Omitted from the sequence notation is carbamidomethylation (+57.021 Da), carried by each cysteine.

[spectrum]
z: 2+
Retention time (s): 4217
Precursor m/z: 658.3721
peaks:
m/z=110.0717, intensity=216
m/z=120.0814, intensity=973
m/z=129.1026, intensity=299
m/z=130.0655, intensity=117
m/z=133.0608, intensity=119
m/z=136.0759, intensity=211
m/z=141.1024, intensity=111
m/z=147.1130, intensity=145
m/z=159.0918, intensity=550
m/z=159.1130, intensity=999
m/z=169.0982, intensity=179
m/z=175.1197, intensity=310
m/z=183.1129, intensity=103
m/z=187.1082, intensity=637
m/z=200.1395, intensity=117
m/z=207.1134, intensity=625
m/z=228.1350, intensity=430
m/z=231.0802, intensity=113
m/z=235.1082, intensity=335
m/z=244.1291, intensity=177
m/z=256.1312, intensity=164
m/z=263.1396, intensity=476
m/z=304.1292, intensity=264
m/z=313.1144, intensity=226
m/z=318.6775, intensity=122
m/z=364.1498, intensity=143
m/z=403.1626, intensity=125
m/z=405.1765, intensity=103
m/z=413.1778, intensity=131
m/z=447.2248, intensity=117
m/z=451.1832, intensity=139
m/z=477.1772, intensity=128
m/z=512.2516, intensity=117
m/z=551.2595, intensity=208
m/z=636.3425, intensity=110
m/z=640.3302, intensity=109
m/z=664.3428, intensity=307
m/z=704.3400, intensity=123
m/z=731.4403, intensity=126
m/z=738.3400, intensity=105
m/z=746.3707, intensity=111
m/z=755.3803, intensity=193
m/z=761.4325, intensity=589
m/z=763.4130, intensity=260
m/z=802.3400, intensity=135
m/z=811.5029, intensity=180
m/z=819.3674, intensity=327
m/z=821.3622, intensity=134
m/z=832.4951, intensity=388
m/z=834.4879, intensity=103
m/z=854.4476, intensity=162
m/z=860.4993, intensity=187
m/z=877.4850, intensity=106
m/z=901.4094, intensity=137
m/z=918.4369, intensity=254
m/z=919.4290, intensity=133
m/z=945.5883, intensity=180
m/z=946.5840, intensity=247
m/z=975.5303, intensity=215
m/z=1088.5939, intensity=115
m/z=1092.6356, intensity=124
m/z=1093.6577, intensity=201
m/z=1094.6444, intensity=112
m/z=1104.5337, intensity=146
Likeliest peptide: INLDVPFQTIR
Chance of being right: 0.85
Molecular formula: C60H98N16O17
Calculated monoisotopic mass: 1314.7296 Da
Backbone bonds with an ion: 5 of 10
Organism: Danio rerio
Precursor neutral mass: 1314.730 Da
Marked peaks: 175.1197 (y1 +R); 761.4325 (y6); 860.4993 (y7 +V); 975.5303 (y8 +D); 228.1350 (b2 +IN); 200.1395 (a2); 120.0814 (immonium F)

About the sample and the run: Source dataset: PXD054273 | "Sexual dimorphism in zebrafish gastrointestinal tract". Organism of origin: Danio rerio. The sample: material: gastrointestinal tract. Digest: trypsin. MS/MS on Q Exactive HF, fragmentation by HCD.